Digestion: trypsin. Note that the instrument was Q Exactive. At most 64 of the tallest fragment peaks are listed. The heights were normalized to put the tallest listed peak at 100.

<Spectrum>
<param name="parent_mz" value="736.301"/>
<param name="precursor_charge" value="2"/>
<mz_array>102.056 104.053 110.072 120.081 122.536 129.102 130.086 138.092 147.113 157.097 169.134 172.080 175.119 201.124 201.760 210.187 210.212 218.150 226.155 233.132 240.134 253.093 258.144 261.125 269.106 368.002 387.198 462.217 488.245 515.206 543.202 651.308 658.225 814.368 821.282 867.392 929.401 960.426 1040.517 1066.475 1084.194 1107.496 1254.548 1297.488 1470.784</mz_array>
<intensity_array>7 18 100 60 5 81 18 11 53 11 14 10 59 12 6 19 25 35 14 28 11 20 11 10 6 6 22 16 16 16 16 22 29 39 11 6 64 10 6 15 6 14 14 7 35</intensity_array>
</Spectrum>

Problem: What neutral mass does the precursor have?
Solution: 1470.587 Da = 2 × (m/z − 1.00728).

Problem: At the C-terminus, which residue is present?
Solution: R, that is, arginine.

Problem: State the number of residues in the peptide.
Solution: Length: 11 residues.

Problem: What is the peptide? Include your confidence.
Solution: (-17.03)-QYMHDYYTPDR [almost certain]

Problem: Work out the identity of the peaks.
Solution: H immonium = 110.072, y7 = 929.401, y1 = 175.119, y6 = 814.368, b5 = 658.225, y3 = 387.198, y5 = 651.308, HD internal = 253.093, M immonium = 104.053, y4 = 488.245, a4 = 515.206, b4 = 543.202, y8 = 1066.475, b6 = 821.282, b10 = 1297.488, MH internal = 269.106